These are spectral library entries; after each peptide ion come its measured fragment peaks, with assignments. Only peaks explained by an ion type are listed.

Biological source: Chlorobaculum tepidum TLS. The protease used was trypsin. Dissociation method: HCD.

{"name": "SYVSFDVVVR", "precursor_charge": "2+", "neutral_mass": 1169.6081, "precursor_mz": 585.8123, "mz": [223.11, 251.10, 350.13, 350.17, 419.19, 449.20, 472.32, 734.42, 821.45, 920.52, 1083.58], "intensity": [999, 462, 55, 62, 100, 60, 160, 233, 954, 511, 59], "ion": ["a2", "b2", "int(SFD)", "b3", "b4-18", "int(VSFD)", "y4", "y6", "y7", "y8", "y9"]}
Confidence: confident

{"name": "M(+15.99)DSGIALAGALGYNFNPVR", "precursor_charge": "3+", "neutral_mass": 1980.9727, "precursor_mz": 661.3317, "mz": [185.13, 197.13, 354.21, 371.24, 485.28, 591.25, 632.35, 704.33, 746.39, 832.39, 903.42, 909.46, 966.48, 1079.56, 1207.61], "intensity": [68, 96, 68, 129, 91, 169, 182, 134, 243, 126, 100, 218, 999, 167, 89], "ion": ["int(IA)", "int(PV)", "y3-17", "y3", "y4", "b6", "y5", "b7", "y6", "b9", "b10", "y7", "y8", "y9", "y11"]}
Confidence: confident

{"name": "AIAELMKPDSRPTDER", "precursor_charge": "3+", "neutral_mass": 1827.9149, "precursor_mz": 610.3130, "mz": [185.13, 201.09, 256.17, 304.16, 314.17, 385.21, 430.71, 536.75, 600.80, 617.29, 666.32, 722.86, 787.38, 822.90, 860.42], "intensity": [322, 186, 115, 999, 184, 140, 502, 216, 144, 117, 217, 282, 109, 467, 93], "ion": ["b2", "int(AE)", "b3", "y2", "int(IAE)", "b4", "y7(2+)", "y9(2+)", "y10(2+)", "y5", "y11(2+)", "y12(2+)", "y13(2+)", "y14(2+)", "y7"]}
Confidence: confident

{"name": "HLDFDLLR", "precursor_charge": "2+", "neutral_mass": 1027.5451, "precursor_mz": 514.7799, "mz": [223.16, 229.12, 251.15, 271.18, 348.17, 366.18, 378.13, 401.29, 491.21, 505.77, 628.27, 663.38, 741.35, 778.41, 891.49], "intensity": [718, 49, 496, 90, 101, 94, 106, 360, 96, 76, 101, 322, 58, 999, 803], "ion": ["a2", "int(LD)", "b2", "y2-17", "b3-18", "b3", "int(DFD)", "y3", "int(LDFD)", "precursor-18(2+)", "b5", "y5", "b6", "y6", "y7"]}
Confidence: confident